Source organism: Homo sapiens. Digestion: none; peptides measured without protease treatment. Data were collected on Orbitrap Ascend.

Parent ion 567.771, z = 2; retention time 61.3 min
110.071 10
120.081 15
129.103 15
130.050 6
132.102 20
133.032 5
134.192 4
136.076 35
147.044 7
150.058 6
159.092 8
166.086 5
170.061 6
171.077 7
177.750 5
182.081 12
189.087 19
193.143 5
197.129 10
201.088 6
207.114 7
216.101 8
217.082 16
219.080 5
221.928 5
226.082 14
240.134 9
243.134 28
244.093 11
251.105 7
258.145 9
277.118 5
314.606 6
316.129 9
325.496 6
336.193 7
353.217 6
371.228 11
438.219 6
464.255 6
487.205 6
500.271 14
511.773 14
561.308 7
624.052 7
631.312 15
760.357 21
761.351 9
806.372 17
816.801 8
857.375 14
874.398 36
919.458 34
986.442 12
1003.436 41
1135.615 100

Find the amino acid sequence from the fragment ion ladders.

The neutral mass calculated from the precursor m/z 567.771 and charge 2+ is 1133.527 Da.

From the N-terminus, the b series, with one proton (1.007) as its origin:
b2 258.145: +257.138 = a mass that would fit E + K, or R + T
b3 371.228: +113.083 = L/I
b4 500.271: +129.043 = E
b5 631.312: +131.041 = M
b6 760.357: +129.045 = E
b7 874.398: +114.041 = N
b8 1003.436: +129.038 = E
Going from the last b ion to the whole peptide (MH+ minus water): 113.09 = L/I

Reading, N- to C-terminus: [257.138]LEMENEL (unresolved stretches are given as masses). Each L may be isoleucine.

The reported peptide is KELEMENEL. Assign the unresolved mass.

KE weighs 257.138, for the gap of 257.138.
Calculated mass 1133.527 Da; observed 1133.527 Da.

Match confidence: 0.99
Peak assignments: 132.10 y1, 240.13 b2-H2O, 243.13 y2-H2O, 258.15 b2, 353.22 b3-H2O, 371.23 b3, 487.21 y4-NH3, 500.27 b4, 631.31 b5, 760.36 b6, 857.38 b7-NH3, 874.40 b7, 1003.44 b8